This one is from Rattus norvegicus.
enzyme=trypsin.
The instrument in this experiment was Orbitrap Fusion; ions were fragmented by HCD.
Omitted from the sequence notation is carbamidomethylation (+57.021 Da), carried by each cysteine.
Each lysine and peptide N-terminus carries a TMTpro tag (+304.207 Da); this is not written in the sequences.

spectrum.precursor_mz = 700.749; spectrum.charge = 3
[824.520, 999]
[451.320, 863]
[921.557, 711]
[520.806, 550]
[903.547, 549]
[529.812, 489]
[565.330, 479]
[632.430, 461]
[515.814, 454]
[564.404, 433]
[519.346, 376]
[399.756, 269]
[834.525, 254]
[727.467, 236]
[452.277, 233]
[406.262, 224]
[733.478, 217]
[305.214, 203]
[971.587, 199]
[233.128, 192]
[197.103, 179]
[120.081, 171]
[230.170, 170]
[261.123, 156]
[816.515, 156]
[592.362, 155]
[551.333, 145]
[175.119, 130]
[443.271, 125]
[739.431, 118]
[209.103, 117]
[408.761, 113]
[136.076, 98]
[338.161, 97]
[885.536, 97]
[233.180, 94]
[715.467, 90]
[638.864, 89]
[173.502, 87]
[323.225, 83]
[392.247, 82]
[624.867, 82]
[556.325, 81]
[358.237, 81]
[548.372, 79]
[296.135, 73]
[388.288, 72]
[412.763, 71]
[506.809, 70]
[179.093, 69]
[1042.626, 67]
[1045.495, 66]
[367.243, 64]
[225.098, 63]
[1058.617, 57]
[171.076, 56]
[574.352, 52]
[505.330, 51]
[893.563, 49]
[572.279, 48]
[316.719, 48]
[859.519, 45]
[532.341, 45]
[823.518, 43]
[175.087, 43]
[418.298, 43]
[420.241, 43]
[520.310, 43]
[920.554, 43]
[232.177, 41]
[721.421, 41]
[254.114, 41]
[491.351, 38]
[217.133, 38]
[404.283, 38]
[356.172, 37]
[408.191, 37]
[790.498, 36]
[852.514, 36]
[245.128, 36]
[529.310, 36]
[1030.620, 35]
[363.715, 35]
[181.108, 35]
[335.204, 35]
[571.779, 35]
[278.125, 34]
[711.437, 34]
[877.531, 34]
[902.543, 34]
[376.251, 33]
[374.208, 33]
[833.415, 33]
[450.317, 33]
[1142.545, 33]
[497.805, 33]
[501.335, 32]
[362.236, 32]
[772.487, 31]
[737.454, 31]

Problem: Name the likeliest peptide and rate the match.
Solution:
1) TILTTSHAFPYIK (high)

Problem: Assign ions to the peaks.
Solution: 451.320: y_1, 564.404: y_2, 727.467: y_3, 824.520: y_4, 412.763: y_4^2, 971.587: y_5, 1042.626: y_6, 406.262: b_1, 519.346: b_2, 632.430: b_3, 733.478: b_4, 834.525: b_5, 921.557: b_6, 1058.617: b_7, 529.812: b_7^2, 565.330: b_8^2, 638.864: b_9^2, 501.335: b_2-H2O, 715.467: b_4-H2O, 816.515: b_5-H2O, 903.547: b_6-H2O, 520.806: b_7-H2O^2, 556.325: b_8-H2O^2, 491.351: a_2, 893.563: a_6, 1030.620: a_7, 181.108: int HA-CO, 197.103: int SH-CO, 209.103: int HA, 217.133: int FP-CO, 225.098: int SH, 233.128: int PY-CO, 245.128: int FP, 261.123: int PY, 278.125: int SHA-H2O, 296.135: int SHA, 356.172: int HAF, 374.208: int PYI, 408.191: int FPY, 120.081: immonium F, 136.076: immonium Y, 305.214: intact tag